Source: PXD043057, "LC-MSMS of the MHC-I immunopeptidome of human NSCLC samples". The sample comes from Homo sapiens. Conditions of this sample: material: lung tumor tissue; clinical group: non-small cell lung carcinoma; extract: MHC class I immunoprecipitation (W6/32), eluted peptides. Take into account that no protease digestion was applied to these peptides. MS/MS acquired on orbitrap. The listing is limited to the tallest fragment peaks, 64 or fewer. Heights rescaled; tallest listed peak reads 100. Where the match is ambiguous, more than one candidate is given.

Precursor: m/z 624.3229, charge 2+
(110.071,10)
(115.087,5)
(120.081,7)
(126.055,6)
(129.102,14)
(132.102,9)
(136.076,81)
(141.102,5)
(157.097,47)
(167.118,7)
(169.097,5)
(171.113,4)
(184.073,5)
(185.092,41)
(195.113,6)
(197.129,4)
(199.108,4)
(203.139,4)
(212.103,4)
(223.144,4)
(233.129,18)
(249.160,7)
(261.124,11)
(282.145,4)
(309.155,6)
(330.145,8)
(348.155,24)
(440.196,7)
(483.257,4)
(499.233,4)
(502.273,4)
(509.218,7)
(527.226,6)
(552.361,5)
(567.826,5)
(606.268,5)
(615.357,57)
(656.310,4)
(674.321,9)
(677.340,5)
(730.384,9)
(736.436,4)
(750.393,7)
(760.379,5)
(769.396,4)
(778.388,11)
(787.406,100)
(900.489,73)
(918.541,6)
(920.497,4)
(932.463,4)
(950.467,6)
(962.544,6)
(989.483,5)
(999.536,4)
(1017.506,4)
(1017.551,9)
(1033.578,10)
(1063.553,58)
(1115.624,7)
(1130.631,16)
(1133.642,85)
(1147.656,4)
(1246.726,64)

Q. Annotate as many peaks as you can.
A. 787.406 [y9], 136.076 [imm(Y)], 900.489 [y10], 1063.553 [y11], 615.357 [y7], 157.097 [a2], 185.092 [b2], 348.155 [b3], 233.129 [internal-PY-CO], 261.124 [internal-PY], 132.102 [y1], 730.384 [y8], 330.145 [b3-H2O], 769.396 [y9-H2O], 203.139 [y2], 171.113 [internal-LG]

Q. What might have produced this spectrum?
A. SPYLGDGRGAAAL
Match confidence: 99%

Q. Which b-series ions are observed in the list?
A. b2 and b3.

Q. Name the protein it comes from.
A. Maestro heat-like repeat-containing protein family member 1 (MROH1, Q8NDA8), residues 549 to 561.

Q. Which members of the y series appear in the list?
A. y1, y2, y7, y8, y9, y10 and y11.